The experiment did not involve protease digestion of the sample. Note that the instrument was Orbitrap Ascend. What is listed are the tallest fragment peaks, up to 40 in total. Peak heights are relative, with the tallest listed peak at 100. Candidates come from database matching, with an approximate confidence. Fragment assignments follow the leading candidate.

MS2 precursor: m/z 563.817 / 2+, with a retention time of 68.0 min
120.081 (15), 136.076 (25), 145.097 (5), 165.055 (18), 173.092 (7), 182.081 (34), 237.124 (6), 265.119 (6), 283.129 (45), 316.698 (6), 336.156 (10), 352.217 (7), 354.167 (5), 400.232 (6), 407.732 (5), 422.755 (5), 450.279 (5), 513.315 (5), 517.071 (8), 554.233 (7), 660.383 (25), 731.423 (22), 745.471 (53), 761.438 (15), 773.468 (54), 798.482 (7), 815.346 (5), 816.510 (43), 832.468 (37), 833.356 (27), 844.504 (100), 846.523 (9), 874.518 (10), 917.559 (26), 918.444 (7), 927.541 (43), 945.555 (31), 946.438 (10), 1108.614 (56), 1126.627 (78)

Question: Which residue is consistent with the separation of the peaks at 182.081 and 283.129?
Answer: Gap of 101.048 observed, consistent with residue mass 101.048 for threonine (T).

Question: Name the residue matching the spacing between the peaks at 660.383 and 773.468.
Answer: Subtraction gives 113.085, which matches the residue mass of leucine or isoleucine (L/I) (113.084).

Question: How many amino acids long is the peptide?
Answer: A total of 9 residues.

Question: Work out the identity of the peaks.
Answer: 182.08 y1+ +Y, 283.13 y2+ +T, 354.17 y3+ +A, 400.23 b3+ +RKD, 513.32 b4+ +L, 660.38 b5+ +F, 773.47 b6+ +I, 844.50 b7+ +A, 422.76 b7++, 945.56 b8+ +T, 265.12 y2-H2O+, 336.16 y3-H2O+, 927.54 b8-H2O+, 745.47 a6+, 816.51 a7+, 917.56 a8+, 1126.63 parent+, 145.10 internal AT-CO, 173.09 internal AT, 120.08 imm. F, 136.08 imm. Y

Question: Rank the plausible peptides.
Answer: RKDLFIATY
Certainty: near certain
Also possible: none found